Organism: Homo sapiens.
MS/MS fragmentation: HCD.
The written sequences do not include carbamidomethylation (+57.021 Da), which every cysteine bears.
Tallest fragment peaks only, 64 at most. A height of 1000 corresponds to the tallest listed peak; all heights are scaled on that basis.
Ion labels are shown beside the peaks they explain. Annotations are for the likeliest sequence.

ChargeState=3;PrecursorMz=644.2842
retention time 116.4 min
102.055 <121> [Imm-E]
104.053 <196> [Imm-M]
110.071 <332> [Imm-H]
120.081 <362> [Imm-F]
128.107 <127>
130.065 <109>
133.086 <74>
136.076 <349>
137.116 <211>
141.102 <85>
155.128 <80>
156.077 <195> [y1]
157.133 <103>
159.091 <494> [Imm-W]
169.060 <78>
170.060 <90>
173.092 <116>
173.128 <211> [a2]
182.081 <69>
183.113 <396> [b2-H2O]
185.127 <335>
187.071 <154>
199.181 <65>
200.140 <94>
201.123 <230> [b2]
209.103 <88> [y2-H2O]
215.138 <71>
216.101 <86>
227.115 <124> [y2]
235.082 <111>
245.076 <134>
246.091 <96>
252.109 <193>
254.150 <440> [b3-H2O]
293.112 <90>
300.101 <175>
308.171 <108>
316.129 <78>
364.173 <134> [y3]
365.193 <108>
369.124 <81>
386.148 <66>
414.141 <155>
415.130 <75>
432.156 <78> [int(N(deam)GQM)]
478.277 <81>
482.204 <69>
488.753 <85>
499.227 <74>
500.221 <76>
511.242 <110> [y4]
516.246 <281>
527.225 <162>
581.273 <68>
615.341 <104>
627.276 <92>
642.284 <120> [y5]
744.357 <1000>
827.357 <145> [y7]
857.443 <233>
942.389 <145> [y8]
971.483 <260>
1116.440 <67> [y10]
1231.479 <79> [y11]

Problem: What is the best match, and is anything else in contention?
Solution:
* VTALWEDSSN(deam)GQMFHAH: firm